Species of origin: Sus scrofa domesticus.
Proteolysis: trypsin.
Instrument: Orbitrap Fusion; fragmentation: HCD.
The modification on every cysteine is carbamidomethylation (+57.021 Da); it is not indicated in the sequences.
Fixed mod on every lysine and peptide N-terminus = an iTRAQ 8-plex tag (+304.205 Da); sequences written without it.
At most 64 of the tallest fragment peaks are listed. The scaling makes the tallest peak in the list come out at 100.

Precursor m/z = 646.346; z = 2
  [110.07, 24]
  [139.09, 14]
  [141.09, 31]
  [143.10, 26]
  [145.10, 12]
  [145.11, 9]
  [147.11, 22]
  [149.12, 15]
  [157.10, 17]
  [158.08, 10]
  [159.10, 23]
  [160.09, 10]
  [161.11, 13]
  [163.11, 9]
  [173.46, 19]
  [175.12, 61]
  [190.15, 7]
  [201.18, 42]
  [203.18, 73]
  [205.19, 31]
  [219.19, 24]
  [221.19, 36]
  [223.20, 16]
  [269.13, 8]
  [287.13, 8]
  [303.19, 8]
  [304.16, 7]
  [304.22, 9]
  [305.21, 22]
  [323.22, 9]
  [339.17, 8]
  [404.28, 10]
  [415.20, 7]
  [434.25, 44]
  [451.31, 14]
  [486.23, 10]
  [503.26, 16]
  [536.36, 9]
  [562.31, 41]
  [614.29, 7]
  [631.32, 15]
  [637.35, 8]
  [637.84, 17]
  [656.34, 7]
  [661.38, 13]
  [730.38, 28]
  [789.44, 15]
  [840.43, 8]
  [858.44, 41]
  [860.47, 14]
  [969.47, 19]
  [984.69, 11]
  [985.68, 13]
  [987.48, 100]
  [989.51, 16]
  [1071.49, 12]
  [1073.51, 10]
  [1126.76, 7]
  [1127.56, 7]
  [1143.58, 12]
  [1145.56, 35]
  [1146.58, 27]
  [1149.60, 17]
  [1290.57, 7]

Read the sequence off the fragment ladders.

For the precursor at m/z 646.346 in charge state 2+, the neutral mass is 1290.677 Da.

Stepping through the y ions from the C-terminus, beginning from water plus a proton (19.018):
y1 175.12: +156.10 = R
y2 304.16: +129.04 = E
y4 503.26: +199.10 = tentatively A + Q, order unknown
y5 631.32: +128.06 = Q
y6 730.38: +99.06 = V
y7 858.44: +128.06 = Q
Between the last y ion and the whole peptide (MH+): 433.24 = E with the terminal +304.21

Series: b; read from: N-terminus; start: a proton (1.007):
b1 434.25: +433.24 = E with the terminal +304.21
b2 562.31: +128.06 = Q
b3 661.38: +99.07 = V
b4 789.44: +128.06 = Q
b5 860.47: +71.03 = A
Final b -> MH+ less water: 413.20 = a gap of unknown composition

Across the two ladders, b 860.47 to the complement of y 304.16: 128.06 = Q

The assignment is EQVQAQER, and calculation gives its mass as 1290.683 Da.

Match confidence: almost certain, 99%
Fragment assignments: 175.12 = y1, 304.16 = y2, 503.26 = y4, 631.32 = y5, 730.38 = y6, 858.44 = y7, 434.25 = b1, 562.31 = b2, 661.38 = b3, 789.44 = b4, 860.47 = b5, 287.13 = y2-NH3, 415.20 = y3-NH3, 486.23 = y4-NH3, 614.29 = y5-NH3, 840.43 = y7-H2O, 637.35 = prec-H2O 2+, 637.84 = prec-NH3 2+, 305.21 = tag ion